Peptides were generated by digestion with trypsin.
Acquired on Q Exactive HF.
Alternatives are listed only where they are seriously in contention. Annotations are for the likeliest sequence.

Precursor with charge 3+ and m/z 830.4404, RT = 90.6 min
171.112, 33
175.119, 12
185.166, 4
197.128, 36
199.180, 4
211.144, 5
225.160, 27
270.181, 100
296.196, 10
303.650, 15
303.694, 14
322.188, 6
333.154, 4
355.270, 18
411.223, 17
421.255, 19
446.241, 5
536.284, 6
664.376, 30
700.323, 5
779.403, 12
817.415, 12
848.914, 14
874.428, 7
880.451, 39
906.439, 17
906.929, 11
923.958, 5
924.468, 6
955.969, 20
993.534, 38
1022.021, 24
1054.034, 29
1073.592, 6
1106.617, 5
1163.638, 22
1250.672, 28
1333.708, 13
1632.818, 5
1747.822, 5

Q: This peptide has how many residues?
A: Residue count: 23.

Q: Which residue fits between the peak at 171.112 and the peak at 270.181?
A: The separation is 99.069, consistent with valine (V) at residue mass 99.068.

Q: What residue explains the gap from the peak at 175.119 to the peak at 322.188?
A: The difference is 147.069, which corresponds to phenylalanine (F), residue mass 147.068.

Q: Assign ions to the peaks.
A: 175.119 (y1), 322.188 (y2), 421.255 (y3), 536.284 (y4), 664.376 (y5), 779.403 (y6), 880.451 (y7), 993.534 (y8), 1106.617 (y9), 1163.638 (y10), 1250.672 (y11), 848.914 (y15^2), 906.439 (y16^2), 955.969 (y17^2), 1054.034 (y19^2), 171.112 (b2), 270.181 (b3), 1333.708 (y12-CH4SO), 874.428 (y16-CH4SO^2), 1022.021 (y19-CH4SO^2), 197.128 (int PV), 211.144 (int LP), 296.196 (int PVV), 411.223 (int PVVD)

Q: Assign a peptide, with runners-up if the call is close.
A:
1) IGVLPVVDGNQM(+15.99)SGIITDKDVFR, very high

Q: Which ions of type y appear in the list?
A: y1, y2, y3, y4, y5, y6, y7, y8, y9, y10, y11, y15, y16, y17 and y19.